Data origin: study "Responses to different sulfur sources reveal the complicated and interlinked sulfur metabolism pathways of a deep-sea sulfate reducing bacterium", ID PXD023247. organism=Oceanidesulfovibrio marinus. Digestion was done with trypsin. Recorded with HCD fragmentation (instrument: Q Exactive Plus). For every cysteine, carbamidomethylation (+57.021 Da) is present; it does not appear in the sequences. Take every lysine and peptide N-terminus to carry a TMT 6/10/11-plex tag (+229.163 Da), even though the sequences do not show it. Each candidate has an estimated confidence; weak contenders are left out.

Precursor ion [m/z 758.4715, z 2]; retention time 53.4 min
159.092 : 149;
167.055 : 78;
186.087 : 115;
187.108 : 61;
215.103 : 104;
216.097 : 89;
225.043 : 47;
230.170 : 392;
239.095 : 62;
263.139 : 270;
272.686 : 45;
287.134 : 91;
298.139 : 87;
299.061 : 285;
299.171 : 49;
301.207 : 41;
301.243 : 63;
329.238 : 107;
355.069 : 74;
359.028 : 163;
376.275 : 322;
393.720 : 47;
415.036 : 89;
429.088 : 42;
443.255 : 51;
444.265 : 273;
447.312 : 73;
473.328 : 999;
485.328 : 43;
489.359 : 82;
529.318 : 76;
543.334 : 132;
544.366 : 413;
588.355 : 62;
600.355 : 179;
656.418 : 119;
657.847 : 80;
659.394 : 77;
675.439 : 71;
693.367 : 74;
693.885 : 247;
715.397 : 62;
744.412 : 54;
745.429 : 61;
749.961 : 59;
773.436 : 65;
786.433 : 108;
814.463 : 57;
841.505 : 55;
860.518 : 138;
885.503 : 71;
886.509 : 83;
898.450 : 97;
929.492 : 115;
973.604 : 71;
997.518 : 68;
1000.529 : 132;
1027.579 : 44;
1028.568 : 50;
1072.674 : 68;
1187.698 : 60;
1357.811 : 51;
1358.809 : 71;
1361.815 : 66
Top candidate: VDVIGQWLK, confident
Modifications: only the fixed ones; Theoretical neutral mass: 1514.9226 Da; Error: +3.8 ppm; Cleavages seen: 7 of 8
Ion assignments: 376.275 is y1 | 489.359 is y2 | 675.439 is y3 | 860.518 is y5 | 973.604 is y6 | 1072.674 is y7 | 1187.698 is y8 | 329.238 is b1 | 444.265 is b2 | 543.334 is b3 | 656.418 is b4 | 841.505 is b6 | 1027.579 is b7 | 301.243 is a1 | 749.961 is parent-NH3++ | 299.171 is internal-IGQ | 159.092 is immonium W | 230.170 is intact tag